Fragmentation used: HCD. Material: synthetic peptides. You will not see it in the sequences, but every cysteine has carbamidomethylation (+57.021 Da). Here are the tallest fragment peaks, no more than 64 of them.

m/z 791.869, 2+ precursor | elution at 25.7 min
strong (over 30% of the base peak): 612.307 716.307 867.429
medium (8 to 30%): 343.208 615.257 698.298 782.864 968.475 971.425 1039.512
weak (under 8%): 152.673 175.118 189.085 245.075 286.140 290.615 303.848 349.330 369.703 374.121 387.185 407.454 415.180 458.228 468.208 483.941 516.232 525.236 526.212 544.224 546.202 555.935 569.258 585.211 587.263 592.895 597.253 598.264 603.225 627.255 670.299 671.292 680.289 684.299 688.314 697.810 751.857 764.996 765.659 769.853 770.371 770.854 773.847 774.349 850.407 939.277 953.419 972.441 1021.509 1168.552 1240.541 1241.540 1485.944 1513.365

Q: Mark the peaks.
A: 867.43 is y9+ | 716.31 is b7+ | 612.31 is y6+ | 782.86 is p-H2O++ | 968.48 is y10+ | 698.30 is b7-H2O+ | 343.21 is y3+ | 1039.51 is y11+ | 971.43 is b10+ | 615.26 is b6+ | 544.22 is b5+ | 1168.55 is y12+ | 770.37 is y8+ | 688.31 is a7+ | 953.42 is b10-H2O+ | 374.12 is int. DEE | 245.08 is int. DE | 415.18 is b4+ | 286.14 is b3+ | 587.26 is a6+ | 1241.54 is b13+ iso1 | 850.41 is y9-NH3+ | 526.21 is b5-H2O+ | 1240.54 is b13+ | 458.23 is y4+ | 697.81 is y14-H2O++ | 1021.51 is y11-H2O+ | 597.25 is b6-H2O+ | 387.19 is a4+ | 175.12 is y1+

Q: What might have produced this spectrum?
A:
1. GLDEEATPGTPGDPAR, probability 0.99

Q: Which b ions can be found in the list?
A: b3, b4, b5, b6, b7, b10 and b13.